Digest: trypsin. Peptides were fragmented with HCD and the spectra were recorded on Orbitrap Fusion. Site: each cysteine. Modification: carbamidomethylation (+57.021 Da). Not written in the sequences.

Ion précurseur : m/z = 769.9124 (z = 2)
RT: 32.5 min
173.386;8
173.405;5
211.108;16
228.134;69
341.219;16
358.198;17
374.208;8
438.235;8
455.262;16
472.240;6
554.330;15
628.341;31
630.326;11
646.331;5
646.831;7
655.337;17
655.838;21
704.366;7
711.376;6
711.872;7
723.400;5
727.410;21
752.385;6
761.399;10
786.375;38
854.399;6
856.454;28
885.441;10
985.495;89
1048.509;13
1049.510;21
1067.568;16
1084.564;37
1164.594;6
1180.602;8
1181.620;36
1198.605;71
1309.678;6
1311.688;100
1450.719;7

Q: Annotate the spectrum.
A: b2-NH3 (211.11) | b2 (228.13) | b3 (341.22) | y3 (358.20) | b4-NH3 (438.24) | b4 (455.26) | y4 (472.24) | b5 (554.33) | y5 (628.34) | b12++ (704.37) | y12-H2O++ (711.38) | y12-NH3++ (711.87) | y6 (727.41) | parent-NH3++ (761.40) | y7 (856.45) | y8 (985.50) | y9 (1084.56) | b10-NH3 (1164.59) | y10-H2O (1180.60) | b10 (1181.62) | y10 (1198.61) | y11 (1311.69)

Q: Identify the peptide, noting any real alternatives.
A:
1) VQLNVEEVRNPEL | 99%